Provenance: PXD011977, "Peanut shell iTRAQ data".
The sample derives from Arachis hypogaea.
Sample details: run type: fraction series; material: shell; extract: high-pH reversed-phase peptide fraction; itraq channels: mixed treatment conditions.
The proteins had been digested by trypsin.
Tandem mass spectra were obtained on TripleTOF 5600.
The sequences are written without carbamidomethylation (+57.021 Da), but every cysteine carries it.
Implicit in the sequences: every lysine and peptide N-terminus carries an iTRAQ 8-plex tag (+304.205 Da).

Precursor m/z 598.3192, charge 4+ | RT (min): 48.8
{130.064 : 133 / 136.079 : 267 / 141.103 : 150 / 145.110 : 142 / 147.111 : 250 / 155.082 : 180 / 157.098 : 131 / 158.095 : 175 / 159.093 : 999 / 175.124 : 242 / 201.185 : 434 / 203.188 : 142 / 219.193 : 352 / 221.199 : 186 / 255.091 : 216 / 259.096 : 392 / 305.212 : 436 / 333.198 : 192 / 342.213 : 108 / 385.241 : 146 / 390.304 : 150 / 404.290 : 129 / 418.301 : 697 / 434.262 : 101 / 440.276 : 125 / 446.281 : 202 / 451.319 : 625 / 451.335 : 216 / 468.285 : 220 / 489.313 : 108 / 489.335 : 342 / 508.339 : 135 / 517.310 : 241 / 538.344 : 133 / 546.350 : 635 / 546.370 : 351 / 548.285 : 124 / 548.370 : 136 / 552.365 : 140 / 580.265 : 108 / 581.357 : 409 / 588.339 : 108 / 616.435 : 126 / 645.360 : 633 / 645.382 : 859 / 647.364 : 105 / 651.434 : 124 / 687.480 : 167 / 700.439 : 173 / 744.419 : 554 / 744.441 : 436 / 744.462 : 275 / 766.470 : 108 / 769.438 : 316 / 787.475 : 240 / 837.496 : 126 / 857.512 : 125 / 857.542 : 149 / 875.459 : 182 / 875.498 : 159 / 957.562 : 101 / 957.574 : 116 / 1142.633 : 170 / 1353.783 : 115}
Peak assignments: 446.281 [y4]; 517.310 [y5 +A]; 588.339 [y6 +A]; 645.360 [y7 +G]; 744.441 [y8 +V]; 418.301 [b1 +L]; 489.335 [b2 +A]; 546.350 [b3 +G]; 700.439 [b5 +PG]; 787.475 [b6 +S]; 957.562 [b8 +LG]; 158.095 [y1-NH3]; 769.438 [b6-H2O]; 390.304 [a1]; 159.093 [imm. W]; 305.212 [intact tag]
Best hit: LAGPGSLGADGEWMVGAAIGTR - confident
PTMs: only the fixed ones
Theoretical neutral mass: 2389.2367 Da
Precursor error: +4.6 ppm
Bonds covered: 11 of 21
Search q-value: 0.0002
Residues the ladder does not order: P4-G5, L7-G8, A9-M14, I19-R22